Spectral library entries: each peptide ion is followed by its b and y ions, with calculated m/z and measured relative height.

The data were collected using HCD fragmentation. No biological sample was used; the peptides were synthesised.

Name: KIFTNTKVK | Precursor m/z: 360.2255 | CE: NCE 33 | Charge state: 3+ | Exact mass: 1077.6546
    147.113	999 y1
    238.166	38 y4 2+
    242.186	134 b2
    246.181	918 y2
    295.187	27 y5 2+
    345.711	62 y6 2+
    374.276	410 y3
    389.255	156 b3
    419.245	47 y7 2+
    475.324	636 y4
    490.302	43 b4
    589.367	338 y5
    690.414	584 y6
    837.483	237 y7

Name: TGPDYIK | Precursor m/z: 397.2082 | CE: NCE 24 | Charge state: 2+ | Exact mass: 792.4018
    147.113	121 y1
    159.076	331 b2
    260.197	30 y2
    318.174	999 y5 2+
    346.684	186 y6 2+
    371.156	17 b4
    423.260	68 y3
    534.219	17 b5
    538.287	109 y4
    635.340	670 y5
    647.304	14 b6
    692.361	446 y6

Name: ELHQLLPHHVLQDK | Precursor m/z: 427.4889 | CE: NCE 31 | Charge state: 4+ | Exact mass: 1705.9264
    147.113	195 y1
    262.140	185 y2
    311.171	21 b5 2+
    325.179	83 y8 3+
    370.208	217 y6 2+
    380.193	87 b3
    390.198	152 y3
    438.738	576 y7 2+
    487.264	999 y8 2+
    488.941	46 y12 3+
    503.282	306 y4
    508.251	180 b4
    602.351	231 y5
    621.336	178 b5
    739.410	719 y6
    876.469	72 y7

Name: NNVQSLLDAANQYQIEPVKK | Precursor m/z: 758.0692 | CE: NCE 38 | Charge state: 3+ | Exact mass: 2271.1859
    147.113	600 y1
    229.093	999 b2
    275.208	222 y2
    328.162	403 b3
    471.329	794 y4
    600.372	126 y5
    713.456	219 y6
    841.514	127 y7
    1004.578	266 y8
    1246.679	155 y10
    1503.780	112 y13
    1616.864	108 y14

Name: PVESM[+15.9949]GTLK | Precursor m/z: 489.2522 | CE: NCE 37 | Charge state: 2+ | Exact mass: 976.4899
    147.113	525 y1
    197.128	999 b2
    260.197	318 y2
    326.171	278 b3
    361.245	185 y3
    413.203	99 b4
    418.266	345 y4
    565.301	140 y5
    617.260	87 b6
    652.333	474 y6
    781.376	978 y7
    880.444	562 y8

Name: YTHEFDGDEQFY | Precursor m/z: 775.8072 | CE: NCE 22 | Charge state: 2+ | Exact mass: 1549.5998
    182.081	279 y1
    265.118	12 b2
    329.150	980 y2
    402.177	34 b3
    457.208	79 y3
    483.185	44 b8 2+
    531.220	79 b4
    547.707	199 b9 2+
    586.251	18 y4
    611.736	948 b10 2+
    678.288	106 b5
    685.270	687 b11 2+
    694.276	5 y11 2+
    758.299	49 y6
    793.315	98 b6
    850.337	41 b7
    873.326	20 y7
    965.364	171 b8
    1020.395	12 y8
    1094.406	254 b9
    1149.437	4 y9
    1222.465	999 b10
    1286.496	7 y10
    1369.533	129 b11
    1387.544	4 y11

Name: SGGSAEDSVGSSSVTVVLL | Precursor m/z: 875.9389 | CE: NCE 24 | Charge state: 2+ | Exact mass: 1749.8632
    132.102	237 y1
    245.186	999 y2
    344.254	220 y3
    790.321	254 b9
    1308.555	258 b15
    1407.623	306 b16
    1506.692	380 b17

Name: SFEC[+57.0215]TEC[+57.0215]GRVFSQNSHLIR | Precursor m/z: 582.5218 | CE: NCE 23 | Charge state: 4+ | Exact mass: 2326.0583
    175.119	19 y1
    235.108	240 b2
    364.150	58 b3
    471.928	17 y12 3+
    477.759	16 y8 2+
    525.272	68 y13 3+
    551.294	19 y9 2+
    568.286	124 y14 3+
    601.969	244 y15 3+
    655.312	589 y16 3+
    698.327	999 y17 3+
    707.389	28 y12 2+
    747.349	22 y18 3+
    787.404	29 y13 2+
    851.926	22 y14 2+
    902.450	32 y15 2+

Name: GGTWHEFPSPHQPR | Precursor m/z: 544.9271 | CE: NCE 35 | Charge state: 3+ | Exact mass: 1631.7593
    115.050	26 b2
    175.119	237 y1
    216.098	108 b3
    269.148	223 y4 2+
    270.122	17 b5 2+
    272.172	439 y2
    317.675	710 y5 2+
    361.191	55 y6 2+
    400.230	420 y3
    409.717	261 y7 2+
    456.704	70 b8 2+
    483.251	164 y8 2+
    500.220	26 b9 2+
    537.289	565 y4
    547.773	51 y9 2+
    616.302	225 y10 2+
    634.342	999 y5
    668.279	212 b6
    709.342	46 y11 2+
    721.374	262 y6
    788.376	33 y13 2+
    815.347	386 b7
    818.427	358 y7
    965.495	159 y8
    999.432	72 b9
    1094.538	71 y9

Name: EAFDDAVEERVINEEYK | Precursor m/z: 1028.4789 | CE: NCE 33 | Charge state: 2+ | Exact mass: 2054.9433
    147.113	359 y1
    201.087	358 b2
    310.176	999 y2
    348.155	68 b3
    439.219	110 y3
    568.261	99 y4
    682.304	225 y5
    739.878	314 y12 2+
    797.391	609 y13 2+
    854.905	419 y14 2+
    928.439	476 y15 2+
    963.958	205 y16 2+
    1179.600	97 y9
    1308.643	233 y10
    1407.711	84 y11
    1478.749	122 y12

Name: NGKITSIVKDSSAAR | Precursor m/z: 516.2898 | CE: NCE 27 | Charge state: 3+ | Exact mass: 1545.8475
    172.072	44 b2
    175.119	263 y1
    246.156	24 y2
    300.167	78 b3
    317.193	47 y3
    357.711	22 b7 2+
    367.693	350 y7 2+
    404.225	71 y4
    407.245	24 b8 2+
    413.251	107 b4
    417.227	239 y8 2+
    473.769	34 y9 2+
    491.257	278 y5
    514.298	33 b5
    517.285	219 y10 2+
    528.806	167 b10 2+
    567.809	507 y11 2+
    572.322	57 b11 2+
    601.330	91 b6
    606.284	756 y6
    624.351	999 y12 2+
    651.357	62 b13 2+
    688.399	204 y13 2+
    714.414	211 b7
    716.910	185 y14 2+
    734.379	359 y7
    813.483	172 b8
    833.448	91 y8